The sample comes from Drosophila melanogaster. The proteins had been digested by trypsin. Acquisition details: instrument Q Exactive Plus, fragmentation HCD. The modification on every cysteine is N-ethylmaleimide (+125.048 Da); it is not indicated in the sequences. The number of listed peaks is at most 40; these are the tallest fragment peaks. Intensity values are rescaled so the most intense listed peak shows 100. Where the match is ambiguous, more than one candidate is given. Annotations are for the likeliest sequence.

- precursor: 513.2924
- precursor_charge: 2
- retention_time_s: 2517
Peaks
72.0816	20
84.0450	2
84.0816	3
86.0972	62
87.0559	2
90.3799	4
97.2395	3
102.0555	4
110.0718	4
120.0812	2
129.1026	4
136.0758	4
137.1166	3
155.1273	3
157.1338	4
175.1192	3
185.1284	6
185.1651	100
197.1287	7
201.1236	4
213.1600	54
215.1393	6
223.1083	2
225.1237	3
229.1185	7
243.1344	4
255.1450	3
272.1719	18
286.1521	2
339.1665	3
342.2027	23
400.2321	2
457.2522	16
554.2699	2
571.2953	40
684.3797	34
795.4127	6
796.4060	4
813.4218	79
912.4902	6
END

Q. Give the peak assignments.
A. 175.1192 y1, 272.1719 y2, 400.2321 y3, 457.2522 y4, 571.2953 y5, 286.1521 y5 2+, 684.3797 y6, 813.4218 y7, 912.4902 y8, 213.1600 b2, 342.2027 b3, 255.1450 y2-NH3, 554.2699 y5-NH3, 795.4127 y7-H2O, 185.1651 a2, 201.1236 internal VE-CO, 215.1393 internal EI-CO, 225.1237 internal EI-H2O, 229.1185 internal VE, 243.1344 internal EI, 72.0816 V immonium, 84.0450 E-H2O immonium, 86.0972 L/I immonium, 87.0559 N immonium, 102.0555 E immonium

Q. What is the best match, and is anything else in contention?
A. LVEINGQPR
Reliability: 0.99

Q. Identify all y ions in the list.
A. y1, y2, y3, y4, y5, y6, y7 and y8.